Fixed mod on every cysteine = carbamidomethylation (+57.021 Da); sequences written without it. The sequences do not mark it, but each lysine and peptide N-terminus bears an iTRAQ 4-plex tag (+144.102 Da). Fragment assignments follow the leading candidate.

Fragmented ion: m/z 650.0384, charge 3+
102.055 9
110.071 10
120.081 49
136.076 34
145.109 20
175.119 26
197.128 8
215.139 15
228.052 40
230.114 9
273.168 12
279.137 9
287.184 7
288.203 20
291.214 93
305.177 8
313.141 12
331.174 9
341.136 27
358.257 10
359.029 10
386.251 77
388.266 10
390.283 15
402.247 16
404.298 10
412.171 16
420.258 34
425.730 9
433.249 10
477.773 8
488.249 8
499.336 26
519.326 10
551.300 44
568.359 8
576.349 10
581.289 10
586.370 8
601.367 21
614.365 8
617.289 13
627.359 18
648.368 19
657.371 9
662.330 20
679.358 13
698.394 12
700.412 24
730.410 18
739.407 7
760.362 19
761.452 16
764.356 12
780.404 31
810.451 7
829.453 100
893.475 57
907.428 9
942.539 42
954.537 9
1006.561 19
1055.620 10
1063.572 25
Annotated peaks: {"102.055": "immonium E", "145.109": "tag ion", "197.128": "internal LT-H2O", "215.139": "internal LT", "230.114": "internal TQ", "273.168": "b1", "291.214": "y1", "331.174": "y4-H2O++", "358.257": "a2", "386.251": "b2", "402.247": "y2-H2O", "420.258": "y2", "499.336": "b3", "551.300": "y3", "568.359": "b4-H2O", "586.370": "b4", "662.330": "y4-NH3", "679.358": "y4", "700.412": "b5", "780.404": "y5", "829.453": "b6", "942.539": "b7", "1055.620": "b8"}
Sequence: QLLSNELLLTQMEK
Match probability: 99%
Molecular formula: C80[13C]6H150N20[15N]2O26S | Error: -1.1 ppm | Protein: Exportin-5 (Xpo5, Q924C1) | Protein's organism: Mus musculus | Order not fixed by the main ion series: none

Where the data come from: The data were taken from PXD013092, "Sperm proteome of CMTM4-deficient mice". The sample originates from Mus musculus. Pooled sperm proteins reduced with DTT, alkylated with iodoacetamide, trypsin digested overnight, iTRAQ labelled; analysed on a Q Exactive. Experimental condition: material: sperm; itraq mix: Cmtm4 knockout and wild type. Cleavage enzyme: trypsin. What were the spectra measured on? Q Exactive.